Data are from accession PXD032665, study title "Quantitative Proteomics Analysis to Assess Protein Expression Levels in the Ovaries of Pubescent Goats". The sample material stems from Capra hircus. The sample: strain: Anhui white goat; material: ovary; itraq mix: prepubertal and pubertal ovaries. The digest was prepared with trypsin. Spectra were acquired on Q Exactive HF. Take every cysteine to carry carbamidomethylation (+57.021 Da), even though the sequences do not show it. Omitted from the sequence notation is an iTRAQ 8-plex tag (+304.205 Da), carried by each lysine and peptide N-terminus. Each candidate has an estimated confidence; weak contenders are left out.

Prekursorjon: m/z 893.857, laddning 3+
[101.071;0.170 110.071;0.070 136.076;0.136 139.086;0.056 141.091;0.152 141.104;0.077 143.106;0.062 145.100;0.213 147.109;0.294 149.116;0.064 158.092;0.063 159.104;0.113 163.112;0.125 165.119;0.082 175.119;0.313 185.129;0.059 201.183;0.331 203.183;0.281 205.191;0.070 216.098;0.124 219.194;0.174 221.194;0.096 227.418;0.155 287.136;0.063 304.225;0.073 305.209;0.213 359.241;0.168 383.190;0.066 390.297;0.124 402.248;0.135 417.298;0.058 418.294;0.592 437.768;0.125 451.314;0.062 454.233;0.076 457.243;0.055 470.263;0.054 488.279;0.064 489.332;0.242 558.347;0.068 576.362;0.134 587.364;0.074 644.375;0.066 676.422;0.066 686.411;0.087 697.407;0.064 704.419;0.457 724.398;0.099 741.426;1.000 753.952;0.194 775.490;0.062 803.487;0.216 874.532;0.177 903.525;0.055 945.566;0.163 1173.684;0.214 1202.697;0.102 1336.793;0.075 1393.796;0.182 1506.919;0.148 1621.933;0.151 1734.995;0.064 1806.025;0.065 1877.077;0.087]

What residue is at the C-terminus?
Residue: arginine (R).

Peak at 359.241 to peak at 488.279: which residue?
The difference is 129.038, which corresponds to glutamate (E), residue mass 129.043.

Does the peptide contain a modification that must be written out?
None.

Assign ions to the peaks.
175.119  y1
359.241  y3
488.279  y4
644.375  y6
741.426  y7
587.364  y8++
1336.793  y9
1393.796  y10
697.407  y10++
1506.919  y11
753.952  y11++
1621.933  y12
1734.995  y13
1806.025  y14
903.525  y14++
1877.077  y15
418.294  b1
489.332  b2
576.362  b3
704.419  b4
803.487  b5
874.532  b6
945.566  b7
1173.684  b9
158.092  y1-NH3
470.263  y4-H2O
724.398  y7-NH3
558.347  b3-H2O
686.411  b4-H2O
390.297  a1
185.129  internal-AL
216.098  internal-SQ
287.136  internal-ASQ
383.190  internal-PGVE
101.071  imm Q
136.076  imm Y
305.209  whole tag

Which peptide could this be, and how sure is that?
#1 IASQVAALDLGYKPGVEAIR [99%]

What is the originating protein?
NADH-ubiquinone oxidoreductase 75 kDa subunit, mitochondrial (NDUFS1, A0A452EPE2), residues 519 to 538 (not unique: other genes encoding it, 3).

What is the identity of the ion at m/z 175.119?
The peak at m/z 175.119 comes from y1, that is, the last residue (R), charge 1+.

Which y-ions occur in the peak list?
y1, y3, y4, y6, y7, y8, y9, y10, y11, y12, y13, y14 and y15.

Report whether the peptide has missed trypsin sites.
No missed sites.